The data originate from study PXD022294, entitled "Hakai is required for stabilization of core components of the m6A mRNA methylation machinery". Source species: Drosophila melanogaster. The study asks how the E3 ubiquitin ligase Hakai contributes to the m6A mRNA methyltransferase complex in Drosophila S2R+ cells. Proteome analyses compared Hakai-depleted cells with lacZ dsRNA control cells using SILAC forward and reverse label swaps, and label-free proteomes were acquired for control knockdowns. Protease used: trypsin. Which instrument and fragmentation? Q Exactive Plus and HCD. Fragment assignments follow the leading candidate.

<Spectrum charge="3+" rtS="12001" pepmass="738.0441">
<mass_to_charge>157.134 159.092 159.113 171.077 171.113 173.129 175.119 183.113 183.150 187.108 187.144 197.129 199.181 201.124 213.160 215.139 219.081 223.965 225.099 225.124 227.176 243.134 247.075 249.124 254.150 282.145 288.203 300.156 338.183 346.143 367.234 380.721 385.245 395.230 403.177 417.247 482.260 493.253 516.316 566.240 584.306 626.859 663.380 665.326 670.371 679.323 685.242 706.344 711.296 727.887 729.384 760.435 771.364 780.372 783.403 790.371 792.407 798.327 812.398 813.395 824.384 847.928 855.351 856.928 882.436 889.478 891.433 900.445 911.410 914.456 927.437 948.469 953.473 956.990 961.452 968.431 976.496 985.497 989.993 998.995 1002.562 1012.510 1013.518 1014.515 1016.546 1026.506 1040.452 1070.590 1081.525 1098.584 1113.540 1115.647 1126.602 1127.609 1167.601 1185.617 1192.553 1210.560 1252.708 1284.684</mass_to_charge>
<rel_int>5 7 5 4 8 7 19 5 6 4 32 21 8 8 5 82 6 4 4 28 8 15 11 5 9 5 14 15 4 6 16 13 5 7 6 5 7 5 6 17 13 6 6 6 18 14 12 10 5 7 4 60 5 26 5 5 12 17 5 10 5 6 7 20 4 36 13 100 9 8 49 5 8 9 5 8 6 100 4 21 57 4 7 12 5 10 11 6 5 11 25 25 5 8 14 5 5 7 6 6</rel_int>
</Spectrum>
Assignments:
mz,ion
171.113,internal LG
173.129,internal LS-CO
175.119,y1+
183.113,internal LS-H2O
199.181,internal II-CO
201.124,internal LS
215.139,a2+
225.099,internal SH
225.124,b2-H2O+
227.176,internal II
243.134,b2+
282.145,b3-H2O+
288.203,y2+
300.156,b3+
338.183,internal SHI
380.721,y6++
395.230,b4-H2O+
417.247,y3+
482.260,b5-H2O+
516.316,y4+
626.859,y10++
663.380,y5+
670.371,y11++
727.887,y12++
760.435,y6+
783.403,y13-H2O++
792.407,y13++
847.928,y14-H2O++
856.928,y14++
889.478,y7+
891.433,y15-H2O++
900.445,y15++
948.469,y16-NH3++
956.990,y16++
976.496,y17-H2O++
985.497,y17++
1002.562,y8+
1115.647,y9+
1192.553,b11-H2O+
1210.560,b11+
1252.708,y10+
Peptide candidates:
1. ELGLSEEDSHIIEPFVELR, probability 99%
Modifications: none | Elemental formula: C98H154N24O34 | Theoretical neutral mass: 2211.1059 Da | Share of listed intensity explained: 58% | Cleavages seen: 17 of 18 | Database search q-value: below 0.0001 | Observed mass: 2211.110 Da | Order not shown by the fragments: E1-L2